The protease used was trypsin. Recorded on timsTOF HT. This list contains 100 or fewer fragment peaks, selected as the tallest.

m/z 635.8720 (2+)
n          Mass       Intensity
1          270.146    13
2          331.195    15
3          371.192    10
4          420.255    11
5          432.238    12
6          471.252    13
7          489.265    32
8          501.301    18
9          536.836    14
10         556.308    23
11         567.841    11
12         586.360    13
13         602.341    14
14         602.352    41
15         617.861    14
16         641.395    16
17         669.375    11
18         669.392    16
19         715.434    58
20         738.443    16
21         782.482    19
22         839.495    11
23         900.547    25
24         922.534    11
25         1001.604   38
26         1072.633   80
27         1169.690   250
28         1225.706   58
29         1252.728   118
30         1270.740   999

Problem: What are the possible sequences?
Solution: TPATK[Carbamidomethyl]LLGTSPK (90%)

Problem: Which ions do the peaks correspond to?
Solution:
331.195  y3
432.238  y4
489.265  y5
602.352  y6
715.434  y7
900.547  y8
1001.604  y9
501.301  y9++
1072.633  y10
1169.690  y11
270.146  b3
371.192  b4
556.308  b5
669.392  b6
782.482  b7
839.495  b8
420.255  b8++
471.252  y5-H2O
922.534  b9-H2O
641.395  a6
1270.740  parent

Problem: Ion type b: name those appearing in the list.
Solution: b3, b4, b5, b6, b7 and b8.